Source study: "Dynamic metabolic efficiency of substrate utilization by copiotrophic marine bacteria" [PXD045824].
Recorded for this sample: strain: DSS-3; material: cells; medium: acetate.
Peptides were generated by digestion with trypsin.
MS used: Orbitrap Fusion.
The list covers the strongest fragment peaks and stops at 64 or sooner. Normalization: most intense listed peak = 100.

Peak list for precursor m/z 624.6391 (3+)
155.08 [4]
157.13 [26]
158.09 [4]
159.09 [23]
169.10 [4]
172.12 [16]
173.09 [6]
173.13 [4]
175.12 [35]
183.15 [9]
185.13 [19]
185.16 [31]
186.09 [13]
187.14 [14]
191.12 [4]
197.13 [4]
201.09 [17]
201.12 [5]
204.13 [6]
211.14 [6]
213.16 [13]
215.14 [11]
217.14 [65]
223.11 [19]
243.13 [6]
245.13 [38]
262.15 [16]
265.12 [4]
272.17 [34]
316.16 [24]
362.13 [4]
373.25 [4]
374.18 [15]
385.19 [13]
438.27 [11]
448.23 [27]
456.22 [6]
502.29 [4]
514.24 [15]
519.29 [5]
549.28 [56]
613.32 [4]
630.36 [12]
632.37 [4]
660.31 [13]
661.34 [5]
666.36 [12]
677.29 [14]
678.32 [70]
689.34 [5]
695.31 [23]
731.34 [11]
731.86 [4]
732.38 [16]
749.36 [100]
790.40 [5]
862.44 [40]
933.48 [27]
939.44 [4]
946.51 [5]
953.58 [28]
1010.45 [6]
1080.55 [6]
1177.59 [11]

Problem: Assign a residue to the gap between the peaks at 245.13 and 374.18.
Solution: A difference of 129.05 is observed; it matches glutamate (E), residue mass 129.04.

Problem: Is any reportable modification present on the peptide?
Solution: Negative.

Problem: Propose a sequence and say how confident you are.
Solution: MLEYSAPFALAETWSR (99%)

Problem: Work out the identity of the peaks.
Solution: [(157.13, "int AL-CO"), (158.09, "y1-NH3"), (159.09, "imm W"), (169.10, "int AP"), (173.09, "int AE-CO"), (175.12, "y1"), (185.13, "int AL"), (201.09, "int AE"), (215.14, "int LE-CO"), (217.14, "a2"), (243.13, "int LE"), (245.13, "b2"), (262.15, "y2"), (316.16, "int APF"), (374.18, "b3"), (448.23, "y3"), (549.28, "y4"), (660.31, "y5-H2O"), (677.29, "b6-H2O"), (678.32, "y5"), (695.31, "b6"), (731.34, "y6-H2O"), (749.36, "y6"), (862.44, "y7"), (933.48, "y8"), (939.44, "b8"), (1010.45, "b9"), (1080.55, "y9"), (1177.59, "y10")]